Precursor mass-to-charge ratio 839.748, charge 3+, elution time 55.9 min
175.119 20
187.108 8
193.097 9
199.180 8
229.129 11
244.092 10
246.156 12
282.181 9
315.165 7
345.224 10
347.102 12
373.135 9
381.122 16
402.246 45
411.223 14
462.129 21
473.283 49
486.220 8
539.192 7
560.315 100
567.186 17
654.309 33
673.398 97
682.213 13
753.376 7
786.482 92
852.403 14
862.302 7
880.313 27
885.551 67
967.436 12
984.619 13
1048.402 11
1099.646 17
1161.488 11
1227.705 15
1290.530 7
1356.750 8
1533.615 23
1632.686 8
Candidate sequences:
1. GYC[Carbamidomethyl]GEDPTPALEGADVVLISAGVAR (confidence 99%)
Mods: carbamidomethylation on C3
Formula: C108H173N29O38S
Monoisotopic mass: 2516.2217 Da
Intensity explained: 90%
Backbone bonds with an ion: 18 of 24
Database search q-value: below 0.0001
Protein: Malate dehydrogenase (mdh, B6EL39)
Location: 57-81
Observed mass: 2516.222 Da
Stretches of unproven order: G1-C3, G4-E5, P7-T8, P9-A10, G13-A14
Peak assignments:
175.119 y1
193.097 a2
229.129 y2-17
244.092 int GAD
246.156 y2
282.181 int PAL
315.165 int SAGV
345.224 y3
347.102 int C[Carbamidomethyl]GE
373.135 int EGAD
381.122 b3
402.246 y4
411.223 int PALE
462.129 int C[Carbamidomethyl]GED
473.283 y5
539.192 a5
560.315 y6
567.186 b5
673.398 y7
682.213 b6
786.482 y8
862.302 b8-18
880.313 b8
885.551 y9
984.619 y10
1048.402 b10
1099.646 y11
1161.488 b11
1227.705 y13
1290.530 b12
1356.750 y14
1533.615 b15
1632.686 b16

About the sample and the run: Sample source (organism): Aliivibrio salmonicida LFI1238. The protease here was trypsin. The mass spectrometer used was Q Exactive, with HCD as the fragmentation method.